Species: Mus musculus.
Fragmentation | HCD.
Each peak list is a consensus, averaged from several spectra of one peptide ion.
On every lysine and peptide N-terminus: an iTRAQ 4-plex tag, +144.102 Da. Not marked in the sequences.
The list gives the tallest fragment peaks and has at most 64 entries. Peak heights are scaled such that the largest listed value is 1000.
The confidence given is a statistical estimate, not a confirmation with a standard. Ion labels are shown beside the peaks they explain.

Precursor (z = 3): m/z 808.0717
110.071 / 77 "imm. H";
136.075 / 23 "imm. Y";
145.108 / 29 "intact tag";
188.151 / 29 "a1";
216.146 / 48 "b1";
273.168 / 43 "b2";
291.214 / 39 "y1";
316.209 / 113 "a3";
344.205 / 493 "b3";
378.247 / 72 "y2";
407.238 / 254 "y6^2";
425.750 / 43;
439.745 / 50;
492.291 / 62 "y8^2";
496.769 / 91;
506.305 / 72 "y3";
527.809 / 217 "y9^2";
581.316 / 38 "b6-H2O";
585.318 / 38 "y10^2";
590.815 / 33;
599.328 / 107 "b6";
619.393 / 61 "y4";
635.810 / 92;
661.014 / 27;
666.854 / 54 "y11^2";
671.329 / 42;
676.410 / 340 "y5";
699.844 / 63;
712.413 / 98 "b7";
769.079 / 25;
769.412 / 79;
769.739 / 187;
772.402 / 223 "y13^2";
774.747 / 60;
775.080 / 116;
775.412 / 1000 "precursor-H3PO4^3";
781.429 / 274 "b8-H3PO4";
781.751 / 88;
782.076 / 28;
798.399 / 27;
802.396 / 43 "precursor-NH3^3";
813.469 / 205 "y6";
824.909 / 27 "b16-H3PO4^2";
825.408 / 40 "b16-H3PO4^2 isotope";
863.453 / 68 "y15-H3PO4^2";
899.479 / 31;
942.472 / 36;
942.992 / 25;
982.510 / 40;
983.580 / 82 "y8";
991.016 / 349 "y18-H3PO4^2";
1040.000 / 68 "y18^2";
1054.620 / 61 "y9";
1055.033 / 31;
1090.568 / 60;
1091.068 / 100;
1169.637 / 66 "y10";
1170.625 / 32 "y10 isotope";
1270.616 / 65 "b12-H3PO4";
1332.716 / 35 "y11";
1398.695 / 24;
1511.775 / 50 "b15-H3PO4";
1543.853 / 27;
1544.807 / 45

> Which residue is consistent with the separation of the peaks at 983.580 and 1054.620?
A residue mass of 71.037, that of alanine (A), matches the observed gap of 71.040.

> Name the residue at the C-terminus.
K, lysine.

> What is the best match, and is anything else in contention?
1. AGAPSALS[+79.9663]PNYDAGLHGLQSK: 0.99

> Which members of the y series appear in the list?
y1, y2, y3, y4, y5, y6, y8, y9, y10, y11, y13 and y18.

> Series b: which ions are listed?
b1, b2, b3, b6 and b7.

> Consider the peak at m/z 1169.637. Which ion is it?
m/z 1169.637 is assigned as y10, that is, the last 10 residues (DAGLHGLQSK), charge 1+.